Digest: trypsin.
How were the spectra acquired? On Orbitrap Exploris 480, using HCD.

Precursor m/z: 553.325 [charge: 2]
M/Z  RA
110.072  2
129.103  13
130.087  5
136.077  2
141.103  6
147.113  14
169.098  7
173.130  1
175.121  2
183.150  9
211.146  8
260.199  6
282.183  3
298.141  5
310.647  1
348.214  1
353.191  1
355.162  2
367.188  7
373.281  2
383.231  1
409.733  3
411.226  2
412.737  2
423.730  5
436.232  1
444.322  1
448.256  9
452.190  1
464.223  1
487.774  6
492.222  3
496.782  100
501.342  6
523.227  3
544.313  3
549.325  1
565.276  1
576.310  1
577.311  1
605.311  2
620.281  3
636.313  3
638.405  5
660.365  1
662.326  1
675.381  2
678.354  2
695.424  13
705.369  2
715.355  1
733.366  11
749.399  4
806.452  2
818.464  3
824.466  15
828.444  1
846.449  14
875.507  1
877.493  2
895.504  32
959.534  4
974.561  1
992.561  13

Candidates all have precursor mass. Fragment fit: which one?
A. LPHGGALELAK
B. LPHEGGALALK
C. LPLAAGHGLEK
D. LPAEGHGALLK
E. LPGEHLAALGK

It's D: LPAEGHGALLK.

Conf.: confident
What each peak is: y1 (147.113) | y2 (260.199) | y3 (373.281) | y4 (444.322) | y5 (501.342) | y6 (638.405) | y7 (695.424) | y7 2+ (348.214) | y8 (824.466) | y8 2+ (412.737) | y9 (895.504) | y9 2+ (448.256) | y10 (992.561) | y10 2+ (496.782) | b2 (211.146) | b3 (282.183) | b4 (411.226) | b6 (605.311) | b7 (662.326) | b8 (733.366) | b8 2+ (367.188) | b9 (846.449) | b9 2+ (423.730) | b10 (959.534) | y1-H2O (129.103) | y1-NH3 (130.087) | y8-H2O (806.452) | y9-H2O (877.493) | y10-H2O 2+ (487.774) | b8-H2O (715.355) | b9-H2O (828.444) | a2 (183.150) | a4 (383.231) | a6 (577.311) | a8 (705.369) | int. PA-CO (141.103) | int. PA (169.098) | int. PAE (298.141) | int. PAEG (355.162) | int. PAEGH (492.222) | imm. H (110.072)